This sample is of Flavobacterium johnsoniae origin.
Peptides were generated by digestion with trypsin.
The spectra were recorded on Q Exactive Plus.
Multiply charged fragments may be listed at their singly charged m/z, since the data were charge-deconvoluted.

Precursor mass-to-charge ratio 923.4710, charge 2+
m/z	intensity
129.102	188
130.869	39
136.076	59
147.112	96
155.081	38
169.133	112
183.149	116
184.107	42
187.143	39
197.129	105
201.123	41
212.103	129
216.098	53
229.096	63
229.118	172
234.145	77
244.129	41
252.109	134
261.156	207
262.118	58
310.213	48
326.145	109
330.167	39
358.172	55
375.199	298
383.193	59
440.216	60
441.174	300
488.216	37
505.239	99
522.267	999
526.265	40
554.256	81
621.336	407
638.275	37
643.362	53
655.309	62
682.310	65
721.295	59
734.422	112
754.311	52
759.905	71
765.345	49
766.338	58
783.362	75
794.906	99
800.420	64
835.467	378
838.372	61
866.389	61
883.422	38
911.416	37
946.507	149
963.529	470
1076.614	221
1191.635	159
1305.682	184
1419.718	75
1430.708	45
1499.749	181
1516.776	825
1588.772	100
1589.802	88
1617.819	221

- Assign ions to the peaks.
  129.102 y1-H2O; 147.112 y1; 184.107 PN-CO internal; 201.123 a2; 212.103 PN internal; 229.096 NN internal; 229.118 b2; 244.129 y2-NH3; 261.156 y2; 262.118 FN internal; 326.145 PNN internal; 330.167 b3; 358.172 y3-NH3; 375.199 y3; 441.174 PNND internal; 505.239 y4-NH3; 522.267 y4; 554.256 PNNDI internal; 621.336 y5; 638.275 b6-NH3; 655.309 b6; 734.422 y6; 800.420 y14-H2O++; 835.467 y7; 866.389 b8-NH3; 883.422 b8; 946.507 y8-NH3; 963.529 y8; 1076.614 y9; 1191.635 y10; 1305.682 y11; 1419.718 y12; 1499.749 y13-NH3; 1516.776 y13; 1617.819 y14

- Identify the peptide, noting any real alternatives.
  LDTPNNDIQTLVFNNK
Chance of being right: 0.99

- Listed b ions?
  b2, b3, b6 and b8.